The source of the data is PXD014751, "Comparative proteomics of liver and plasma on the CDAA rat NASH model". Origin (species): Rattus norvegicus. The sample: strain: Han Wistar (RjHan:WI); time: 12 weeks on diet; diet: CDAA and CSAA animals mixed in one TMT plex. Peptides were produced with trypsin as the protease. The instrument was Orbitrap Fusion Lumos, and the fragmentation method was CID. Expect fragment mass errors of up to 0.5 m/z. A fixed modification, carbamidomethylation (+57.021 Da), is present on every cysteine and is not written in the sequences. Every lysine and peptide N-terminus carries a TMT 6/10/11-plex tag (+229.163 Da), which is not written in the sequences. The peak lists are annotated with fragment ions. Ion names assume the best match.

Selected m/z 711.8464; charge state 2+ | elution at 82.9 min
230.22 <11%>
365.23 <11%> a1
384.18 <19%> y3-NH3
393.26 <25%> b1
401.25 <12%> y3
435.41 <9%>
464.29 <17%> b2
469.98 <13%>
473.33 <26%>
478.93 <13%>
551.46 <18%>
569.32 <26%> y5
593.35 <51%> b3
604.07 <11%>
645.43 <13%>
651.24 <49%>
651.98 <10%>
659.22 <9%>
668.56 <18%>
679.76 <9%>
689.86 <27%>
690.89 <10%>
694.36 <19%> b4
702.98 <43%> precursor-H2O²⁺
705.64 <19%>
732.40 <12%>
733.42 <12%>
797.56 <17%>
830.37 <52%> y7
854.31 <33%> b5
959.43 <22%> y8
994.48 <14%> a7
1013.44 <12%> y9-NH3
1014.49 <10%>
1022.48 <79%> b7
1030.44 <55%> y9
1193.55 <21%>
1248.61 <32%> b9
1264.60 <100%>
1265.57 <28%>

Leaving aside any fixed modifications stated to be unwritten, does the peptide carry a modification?
None.

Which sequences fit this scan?
YAETCPAPER
Certainty: confident, 99%

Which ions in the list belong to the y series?
y3, y5, y7, y8 and y9.